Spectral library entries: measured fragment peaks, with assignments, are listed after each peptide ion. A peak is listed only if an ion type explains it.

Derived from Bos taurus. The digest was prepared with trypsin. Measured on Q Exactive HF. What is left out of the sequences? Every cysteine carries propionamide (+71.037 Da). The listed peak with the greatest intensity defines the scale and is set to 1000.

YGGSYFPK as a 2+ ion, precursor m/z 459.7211
70.066 = 45 (P immonium)
84.081 = 63 (K-NH3 immonium)
120.081 = 46 (F immonium)
129.102 = 80 (y1-H2O)
130.086 = 25 (y1-NH3)
136.076 = 1000 (Y immonium)
147.113 = 86 (y1)
193.097 = 64 (a2)
221.092 = 97 (b2)
226.155 = 53 (y2-H2O)
244.165 = 321 (y2)
337.151 = 20 (a4)
347.135 = 23 (b4-H2O)
365.144 = 21 (b4)
391.235 = 51 (y3)
698.349 = 56 (y6)
755.371 = 136 (y7)
How sure: 99%

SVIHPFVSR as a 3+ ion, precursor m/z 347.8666
86.097 = 309 (L/I immonium)
110.072 = 307 (H immonium)
120.081 = 164 (F immonium)
159.113 = 1000 (a2)
175.119 = 131 (y1)
187.108 = 128 (b2)
223.155 = 134 (internal IH-CO)
245.128 = 68 (internal PF)
251.150 = 442 (internal IH)
303.174 = 138 (y5(2+))
344.196 = 38 (y3-NH3)
350.219 = 38 (internal VIH)
361.219 = 53 (y3)
362.698 = 57 (y6-H2O(2+))
371.703 = 96 (y6(2+))
508.290 = 86 (y4)
588.317 = 32 (y5-NH3)
605.340 = 899 (y5)
How sure: 99%

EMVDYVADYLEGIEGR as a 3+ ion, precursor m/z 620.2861
136.076 = 1000 (Y immonium)
175.119 = 323 (y1)
232.141 = 285 (y2)
233.096 = 98 (a2)
251.101 = 89 (internal DY-CO)
261.090 = 86 (b2)
279.098 = 83 (internal DY)
361.183 = 277 (y3)
378.166 = 115 (internal VDY)
457.172 = 157 (b4-H2O)
474.267 = 86 (y4)
531.288 = 886 (y5)
638.245 = 91 (b5)
642.326 = 114 (y6-H2O)
660.329 = 907 (y6)
773.416 = 234 (y7)
1051.509 = 84 (y9)
How sure: 99%

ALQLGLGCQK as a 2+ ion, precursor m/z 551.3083
84.045 = 105 (Q-NH3 immonium)
84.081 = 130 (K-NH3 immonium)
86.097 = 1000 (L/I immonium)
101.071 = 269 (Q immonium)
129.102 = 192 (y1-H2O)
130.086 = 63 (y1-NH3)
147.113 = 188 (y1)
157.134 = 195 (a2)
185.128 = 123 (b2)
313.186 = 77 (b3)
506.237 = 147 (y4)
676.344 = 190 (y6)
789.429 = 124 (y7)
900.462 = 47 (y8-NH3)
How sure: 99%